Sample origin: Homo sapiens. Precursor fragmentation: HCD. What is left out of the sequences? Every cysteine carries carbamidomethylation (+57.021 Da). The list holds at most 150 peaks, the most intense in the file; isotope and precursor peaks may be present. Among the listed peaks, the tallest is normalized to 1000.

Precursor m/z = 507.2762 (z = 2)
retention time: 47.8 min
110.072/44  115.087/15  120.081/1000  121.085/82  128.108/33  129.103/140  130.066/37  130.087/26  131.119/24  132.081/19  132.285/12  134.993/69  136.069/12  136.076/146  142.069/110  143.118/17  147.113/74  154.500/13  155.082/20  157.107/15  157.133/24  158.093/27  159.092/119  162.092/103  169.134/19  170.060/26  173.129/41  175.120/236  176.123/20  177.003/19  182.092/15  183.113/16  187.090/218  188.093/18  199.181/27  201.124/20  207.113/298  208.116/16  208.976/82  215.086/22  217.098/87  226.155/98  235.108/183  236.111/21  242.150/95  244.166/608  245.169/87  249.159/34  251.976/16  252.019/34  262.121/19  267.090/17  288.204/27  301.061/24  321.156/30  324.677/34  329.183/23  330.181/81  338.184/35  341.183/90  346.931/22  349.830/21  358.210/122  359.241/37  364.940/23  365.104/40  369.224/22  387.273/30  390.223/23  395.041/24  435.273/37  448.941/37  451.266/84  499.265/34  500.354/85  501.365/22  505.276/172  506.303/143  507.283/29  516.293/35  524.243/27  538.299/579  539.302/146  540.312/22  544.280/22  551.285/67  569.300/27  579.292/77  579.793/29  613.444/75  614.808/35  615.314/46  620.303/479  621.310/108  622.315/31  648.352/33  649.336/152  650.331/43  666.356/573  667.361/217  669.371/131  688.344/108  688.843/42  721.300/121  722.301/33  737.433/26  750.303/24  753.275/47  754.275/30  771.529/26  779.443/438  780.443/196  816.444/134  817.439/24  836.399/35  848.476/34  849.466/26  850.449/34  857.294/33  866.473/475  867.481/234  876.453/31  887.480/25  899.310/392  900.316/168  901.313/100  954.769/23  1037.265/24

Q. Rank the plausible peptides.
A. FSLQSLYR
Probability: 99%
Runners-up: none found

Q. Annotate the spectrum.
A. imm. F 120.08, y4 538.30, y5 666.36, y7 866.47, y6 779.44, a2 207.11, y1 175.12, y7 iso1 867.48, y5 iso1 667.36, y6 iso1 780.44, b2 235.11, y5-NH3 649.34, imm. Y 136.08, y4 iso1 539.30, LQ internal 242.15, b2-H2O 217.10, y3 451.27, imm. F iso1 121.09, b3-H2O 330.18, SL-CO internal 173.13, y2 338.18, y5-H2O^2 324.68, y5-H2O 648.35, y2-NH3 321.16, y1-NH3 158.09, SLQ internal 329.18, y6^2 390.22, b2 iso1 236.11, y1 iso1 176.12, SL internal 201.12, SL-H2O internal 183.11, a2 iso1 208.12, y1-H2O 157.11

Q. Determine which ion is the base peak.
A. Ion imm. F is the peak at m/z 120.081: the immonium ion of phenylalanine.

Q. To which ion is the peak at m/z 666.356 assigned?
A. The signal at m/z 666.356 is annotated y5: the last 5 residues (QSLYR), charge 1+.